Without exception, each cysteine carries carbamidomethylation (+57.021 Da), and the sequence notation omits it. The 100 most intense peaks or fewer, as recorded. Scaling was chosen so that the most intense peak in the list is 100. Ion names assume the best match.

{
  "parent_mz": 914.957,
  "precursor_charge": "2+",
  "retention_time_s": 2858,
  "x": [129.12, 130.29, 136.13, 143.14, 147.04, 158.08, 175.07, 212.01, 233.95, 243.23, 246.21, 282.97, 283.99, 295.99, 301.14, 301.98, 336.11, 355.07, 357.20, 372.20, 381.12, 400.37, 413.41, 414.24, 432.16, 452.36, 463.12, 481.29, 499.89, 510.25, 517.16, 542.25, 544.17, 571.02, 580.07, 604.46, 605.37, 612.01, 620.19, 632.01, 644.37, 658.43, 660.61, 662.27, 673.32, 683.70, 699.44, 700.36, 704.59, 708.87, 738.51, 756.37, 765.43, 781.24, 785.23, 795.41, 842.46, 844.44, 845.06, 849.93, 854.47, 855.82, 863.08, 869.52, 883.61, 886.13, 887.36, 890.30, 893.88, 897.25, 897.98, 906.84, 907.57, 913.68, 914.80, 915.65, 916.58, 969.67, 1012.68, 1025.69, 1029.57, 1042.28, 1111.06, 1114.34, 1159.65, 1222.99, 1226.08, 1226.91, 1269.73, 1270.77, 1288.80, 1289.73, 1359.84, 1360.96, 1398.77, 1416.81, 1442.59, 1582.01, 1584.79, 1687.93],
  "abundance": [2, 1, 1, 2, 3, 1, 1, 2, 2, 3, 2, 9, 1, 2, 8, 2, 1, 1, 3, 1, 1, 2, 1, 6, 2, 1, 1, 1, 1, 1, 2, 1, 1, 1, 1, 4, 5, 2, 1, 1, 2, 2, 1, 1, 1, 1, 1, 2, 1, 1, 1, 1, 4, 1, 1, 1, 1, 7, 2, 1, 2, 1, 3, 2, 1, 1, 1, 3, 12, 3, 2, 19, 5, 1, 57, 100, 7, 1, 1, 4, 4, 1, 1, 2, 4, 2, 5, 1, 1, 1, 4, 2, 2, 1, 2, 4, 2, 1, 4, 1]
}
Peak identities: 147.04 = y(1)+, 246.21 = y(2)+, 604.46 = y(6)+, 1029.57 = y(10)+, 580.07 = y(11)++, 644.37 = y(12)++, 143.14 = b(1)+, 301.14 = b(3)+, 414.24 = b(4)+, 542.25 = b(5)+, 897.25 = b(8)+, 129.12 = y(1)-H2O+, 357.20 = y(3)-H2O+, 1269.73 = y(12)-H2O+, 1398.77 = y(13)-NH3+, 212.01 = b(2)-H2O+, 282.97 = b(3)-H2O+, 869.52 = a(8)+, 906.84 = precursor-NH3++
ID: [Carbamyl]-VSALQEEPGRDGTAEVK (90%)
Elemental formula: C75H125N23O30; Monoisotopic mass: 1827.8963 Da; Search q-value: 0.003; Neutral mass: 1827.899 Da; Stretches of unproven order: S2-A3, G9-D11, G12-E15

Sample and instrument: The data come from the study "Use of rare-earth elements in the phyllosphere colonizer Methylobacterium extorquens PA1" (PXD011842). Sample origin: Methylorubrum extorquens PA1. Sample details: strain: PA1; material: bacterial cells. Proteins were proteolysed with trypsin. Instrument = Orbitrap Fusion; fragmentation = HCD. Fragment m/z values are accurate only to about 0.5.